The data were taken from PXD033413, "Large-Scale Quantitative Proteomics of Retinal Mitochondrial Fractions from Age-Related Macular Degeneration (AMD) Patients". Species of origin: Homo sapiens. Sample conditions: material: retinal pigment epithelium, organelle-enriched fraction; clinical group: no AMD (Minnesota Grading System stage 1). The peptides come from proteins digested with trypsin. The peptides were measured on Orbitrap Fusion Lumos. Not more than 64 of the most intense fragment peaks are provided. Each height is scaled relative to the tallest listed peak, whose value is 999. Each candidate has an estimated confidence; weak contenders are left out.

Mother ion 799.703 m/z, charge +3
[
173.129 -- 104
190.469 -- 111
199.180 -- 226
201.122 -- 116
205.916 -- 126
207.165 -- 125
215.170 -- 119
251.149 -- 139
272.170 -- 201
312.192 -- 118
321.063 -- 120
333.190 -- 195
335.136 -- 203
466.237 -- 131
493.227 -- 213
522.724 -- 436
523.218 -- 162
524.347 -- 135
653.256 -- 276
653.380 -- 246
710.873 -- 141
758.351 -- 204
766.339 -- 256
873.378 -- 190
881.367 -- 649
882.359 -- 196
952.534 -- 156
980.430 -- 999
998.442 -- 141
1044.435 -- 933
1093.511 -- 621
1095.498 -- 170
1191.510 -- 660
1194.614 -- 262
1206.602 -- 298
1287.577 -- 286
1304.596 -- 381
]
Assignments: 251.149 -> b2, 333.190 -> y2, 466.237 -> b4, 493.227 -> y3, 522.724 -> b9^2+, 653.256 -> y4, 758.351 -> b6, 766.339 -> y5, 873.378 -> b7, 881.367 -> y6, 980.430 -> y7, 1044.435 -> b9, 1093.511 -> y8, 1191.510 -> b10, 1206.602 -> y9, 1287.577 -> b11-17, 1304.596 -> b11
First choice: HINTYEDNGFLIVDLC(cam)C(cam)WK
How sure: confident, 99%
Molecular formula: C107H157N27O32S2 | Monoisotopic mass: 2396.0929 Da | Matched intensity: 68% | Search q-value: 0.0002 | Protein match: Retinoid isomerohydrolase (RPE65, Q16518) | Termini: one end was not made by the enzyme | Order taken from the database: H1-I2, N3-T4, Y5-E6, N8-G9, W18-K19